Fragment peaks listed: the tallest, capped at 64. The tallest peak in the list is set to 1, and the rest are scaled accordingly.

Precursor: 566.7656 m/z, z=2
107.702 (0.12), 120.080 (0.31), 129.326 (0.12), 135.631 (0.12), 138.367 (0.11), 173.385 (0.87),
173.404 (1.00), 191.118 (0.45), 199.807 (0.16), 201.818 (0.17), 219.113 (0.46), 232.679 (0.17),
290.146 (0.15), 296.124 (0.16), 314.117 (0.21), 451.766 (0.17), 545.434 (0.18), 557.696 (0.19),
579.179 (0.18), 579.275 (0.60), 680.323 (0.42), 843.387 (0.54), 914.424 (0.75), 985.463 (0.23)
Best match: FAAYTPC[Carbamidomethyl]FR (confidence 0.99)
Mods: carbamidomethylation on C7 | Elemental formula: C53H73N13O13S | Monoisotopic mass: 1131.5172 Da | Mass error: -0.4 ppm | Matched intensity: 48% | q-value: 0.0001 | Protein match: Serine--tRNA ligase (serS, A0A0D8FR43) | Protein positions: 266-274 | Observed mass: 1131.517 Da | Residues whose order the peaks leave open: P6-R9
Peaks accounted for:
107.702 (0.12) "none", 120.080 (0.31) "F immonium", 129.326 (0.12) "none", 135.631 (0.12) "none", 138.367 (0.11) "none", 173.385 (0.87) "none",
173.404 (1.00) "none", 191.118 (0.45) "a2", 199.807 (0.16) "none", 201.818 (0.17) "none", 219.113 (0.46) "b2", 232.679 (0.17) "none",
290.146 (0.15) "none", 296.124 (0.16) "none", 314.117 (0.21) "none", 451.766 (0.17) "none", 545.434 (0.18) "none", 557.696 (0.19) "none",
579.179 (0.18) "none", 579.275 (0.60) "y4", 680.323 (0.42) "y5", 843.387 (0.54) "y6", 914.424 (0.75) "y7", 985.463 (0.23) "y8"

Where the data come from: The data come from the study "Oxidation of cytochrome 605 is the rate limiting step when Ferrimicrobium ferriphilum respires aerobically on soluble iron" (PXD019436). Material from Ferrimicrobium acidiphilum DSM 19497 was analysed. Sample details: run type: fraction series; strain: DSM 19497; material: cells; fraction: basic reverse phase fraction 12. Digested with trypsin. The instrument in this experiment was Orbitrap Fusion; ions were fragmented by HCD.